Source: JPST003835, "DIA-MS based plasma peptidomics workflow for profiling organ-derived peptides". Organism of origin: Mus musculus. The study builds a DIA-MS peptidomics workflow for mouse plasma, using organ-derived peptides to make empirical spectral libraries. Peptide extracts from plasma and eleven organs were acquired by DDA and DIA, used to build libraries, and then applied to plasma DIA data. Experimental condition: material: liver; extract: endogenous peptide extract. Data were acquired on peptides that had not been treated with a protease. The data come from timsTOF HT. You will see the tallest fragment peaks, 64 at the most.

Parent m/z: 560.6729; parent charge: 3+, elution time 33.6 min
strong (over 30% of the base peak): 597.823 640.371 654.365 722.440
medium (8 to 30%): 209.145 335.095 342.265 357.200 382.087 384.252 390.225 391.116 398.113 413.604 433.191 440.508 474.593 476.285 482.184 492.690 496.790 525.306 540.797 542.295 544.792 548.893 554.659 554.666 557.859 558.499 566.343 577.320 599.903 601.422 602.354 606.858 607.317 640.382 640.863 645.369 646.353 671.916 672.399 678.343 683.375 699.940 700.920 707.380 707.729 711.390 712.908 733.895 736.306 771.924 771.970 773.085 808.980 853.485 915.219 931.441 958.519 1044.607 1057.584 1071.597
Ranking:
#1 HVTLPRFGATNIILK (prob. 90%)
Elemental formula: C78H130N22O19
Calculated monoisotopic mass: 1678.9883 Da
Precursor mass error: +5.1 ppm
Matched intensity: 29%
Taxon: Mus musculus
Neutral mass: 1678.997 Da
Labelled peaks:
671.916	y12++
722.440	y13++
771.970	y14++
540.797	b10++
597.823	b11++
654.365	b12++
606.858	y11-NH3++
645.369	b12-H2O++
554.666	p-H2O+++